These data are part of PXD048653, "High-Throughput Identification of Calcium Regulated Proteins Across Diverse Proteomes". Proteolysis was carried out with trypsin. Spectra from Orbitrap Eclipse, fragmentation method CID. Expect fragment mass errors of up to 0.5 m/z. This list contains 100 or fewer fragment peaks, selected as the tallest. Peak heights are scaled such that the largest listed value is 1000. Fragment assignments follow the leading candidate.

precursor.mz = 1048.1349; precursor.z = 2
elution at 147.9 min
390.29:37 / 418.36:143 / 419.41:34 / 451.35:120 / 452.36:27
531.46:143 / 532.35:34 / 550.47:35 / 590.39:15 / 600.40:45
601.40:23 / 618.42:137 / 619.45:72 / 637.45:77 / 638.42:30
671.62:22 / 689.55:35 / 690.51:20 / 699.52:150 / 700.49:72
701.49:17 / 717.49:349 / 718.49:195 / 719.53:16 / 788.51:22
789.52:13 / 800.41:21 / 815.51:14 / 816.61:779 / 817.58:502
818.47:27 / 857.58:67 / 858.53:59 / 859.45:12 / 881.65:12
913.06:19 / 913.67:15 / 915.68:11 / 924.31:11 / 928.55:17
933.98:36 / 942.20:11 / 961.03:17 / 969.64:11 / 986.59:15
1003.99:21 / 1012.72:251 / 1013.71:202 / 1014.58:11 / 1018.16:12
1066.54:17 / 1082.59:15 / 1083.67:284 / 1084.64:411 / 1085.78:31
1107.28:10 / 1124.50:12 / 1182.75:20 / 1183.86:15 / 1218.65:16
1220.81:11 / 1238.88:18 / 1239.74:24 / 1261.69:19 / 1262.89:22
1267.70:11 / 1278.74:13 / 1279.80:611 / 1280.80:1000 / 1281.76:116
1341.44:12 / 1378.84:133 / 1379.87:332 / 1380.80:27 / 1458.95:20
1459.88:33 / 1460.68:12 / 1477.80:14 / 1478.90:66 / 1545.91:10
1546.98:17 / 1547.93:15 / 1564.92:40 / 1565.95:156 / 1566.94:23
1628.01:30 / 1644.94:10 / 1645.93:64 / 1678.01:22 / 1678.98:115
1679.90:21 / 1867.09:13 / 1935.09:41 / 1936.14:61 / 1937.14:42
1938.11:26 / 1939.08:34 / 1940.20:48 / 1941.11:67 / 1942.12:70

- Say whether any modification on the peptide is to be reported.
  Yes, it carries a TMTpro tag on the N-terminus and a TMTpro tag on K14.

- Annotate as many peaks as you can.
  816.61 [b5+] | 1279.80 [y9+] | 817.58 [b5+ isotope] | 717.49 [b4+] | 1083.67 [y7+] | 1012.72 [b7+] | 1013.71 [b7+ isotope] | 718.49 [b4+ isotope] | 699.52 [b4-H2O+] | 418.36 [b1+] | 531.46 [b2+] | 618.42 [b3+] | 1378.84 [y10+] | 451.35 [y1+] | 637.45 [y3+] | 857.58 [y5+] | 600.40 [b3-H2O+] | 1564.92 [y12+] | 390.29 [a1+] | 550.47 [y2+] | 689.55 [a4+] | 419.41 [b1+ isotope] | 1459.88 [y11-H2O+] | 638.42 [y3+ isotope] | 1628.01 [b13-NH3+] | 452.36 [y1+ isotope] | 1678.01 [y13+] | 1262.89 [y9-NH3+] | 800.41 [y4+] | 1458.95 [b11+] | 986.59 [y6+] | 1460.68 [y11-H2O+ isotope] | 1545.91 [b12+]

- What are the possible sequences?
  [TMTpro]-LLSVVPVPEGYSVK[TMTpro]
Confidence: very high, 99%
Competing matches: none

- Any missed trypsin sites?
  Zero.

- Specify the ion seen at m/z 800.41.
  It is y4+ at m/z 800.41: the last 4 residues (YSVK), charge 1+.

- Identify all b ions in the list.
  b1, b2, b3, b4, b5, b7, b11 and b12.